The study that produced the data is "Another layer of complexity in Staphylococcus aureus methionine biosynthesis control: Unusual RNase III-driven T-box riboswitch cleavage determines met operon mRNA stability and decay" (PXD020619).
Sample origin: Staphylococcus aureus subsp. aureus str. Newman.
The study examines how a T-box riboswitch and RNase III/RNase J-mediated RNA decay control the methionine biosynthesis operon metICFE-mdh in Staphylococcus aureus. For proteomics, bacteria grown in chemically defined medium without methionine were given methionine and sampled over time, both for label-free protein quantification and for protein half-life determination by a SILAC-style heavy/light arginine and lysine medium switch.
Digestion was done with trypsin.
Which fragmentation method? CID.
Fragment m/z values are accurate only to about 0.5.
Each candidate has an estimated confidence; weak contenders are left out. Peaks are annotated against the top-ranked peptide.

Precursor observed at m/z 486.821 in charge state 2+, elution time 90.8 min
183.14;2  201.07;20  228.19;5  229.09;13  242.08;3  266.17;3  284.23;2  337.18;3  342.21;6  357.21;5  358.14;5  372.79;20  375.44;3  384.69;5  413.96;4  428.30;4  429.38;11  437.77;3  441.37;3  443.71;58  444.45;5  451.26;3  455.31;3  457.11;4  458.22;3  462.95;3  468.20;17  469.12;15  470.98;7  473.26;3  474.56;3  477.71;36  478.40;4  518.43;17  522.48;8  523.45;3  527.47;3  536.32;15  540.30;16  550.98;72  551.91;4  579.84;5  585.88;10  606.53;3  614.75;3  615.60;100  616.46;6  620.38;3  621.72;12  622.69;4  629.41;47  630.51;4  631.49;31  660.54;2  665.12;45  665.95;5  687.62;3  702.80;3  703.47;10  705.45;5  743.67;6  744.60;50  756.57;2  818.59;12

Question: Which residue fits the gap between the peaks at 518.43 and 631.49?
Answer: Peak-to-peak difference 113.06; matches leucine or isoleucine (L/I), residue mass 113.08.

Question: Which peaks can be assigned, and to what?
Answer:
y4	518.43
y5 +L	631.49
y6 +I	744.60
y6++	372.79
y7++ +I	429.38
b2 +DI	229.09
b3 +I	342.21
b4 +L	455.31
b6 +HL	705.45
b7 +I	818.59
a2	201.07
precursor-H2O++	477.71

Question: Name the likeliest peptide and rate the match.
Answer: DIILHLIK(+8.01)
ID confidence: near certain

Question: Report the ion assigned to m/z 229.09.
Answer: For m/z 229.09, the assignment is b2: the first 2 residues (DI), charge 1+.